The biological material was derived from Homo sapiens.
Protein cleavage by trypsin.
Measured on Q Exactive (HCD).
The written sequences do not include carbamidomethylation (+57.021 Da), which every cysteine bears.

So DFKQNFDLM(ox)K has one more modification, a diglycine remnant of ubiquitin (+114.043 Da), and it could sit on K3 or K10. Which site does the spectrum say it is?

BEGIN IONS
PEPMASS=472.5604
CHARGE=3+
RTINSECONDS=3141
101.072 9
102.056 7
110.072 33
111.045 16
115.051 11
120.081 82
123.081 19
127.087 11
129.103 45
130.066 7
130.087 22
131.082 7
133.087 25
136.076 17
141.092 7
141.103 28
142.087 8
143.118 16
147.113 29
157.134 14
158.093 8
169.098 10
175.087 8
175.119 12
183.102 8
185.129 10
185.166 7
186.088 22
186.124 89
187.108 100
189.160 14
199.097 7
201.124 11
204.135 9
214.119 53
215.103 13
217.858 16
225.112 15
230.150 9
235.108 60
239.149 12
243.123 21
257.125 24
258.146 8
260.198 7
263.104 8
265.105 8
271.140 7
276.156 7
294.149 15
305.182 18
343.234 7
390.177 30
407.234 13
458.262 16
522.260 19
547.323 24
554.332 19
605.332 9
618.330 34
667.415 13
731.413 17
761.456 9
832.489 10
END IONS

The modified site is K3, giving DFK(gg)QNFDLM(ox)K. There is a fit between y1+ at 147.113, y2+ at 294.149 and y4+ at 522.260 and K3, and none between y1+ at 147.113, y2+ at 294.149 and y4+ at 522.260 and K10.

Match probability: 0.99
What each peak is:
- 101.072: immonium Q
- 120.081: immonium F
- 129.103: y1-H2O+
- 130.087: y1-NH3+
- 147.113: y1+
- 230.150: y2-CH4SO+
- 235.108: a2+
- 263.104: b2+
- 294.149: y2+
- 343.234: y3-CH4SO+
- 407.234: y3+
- 458.262: y4-CH4SO+
- 522.260: y4+
- 605.332: y5-CH4SO+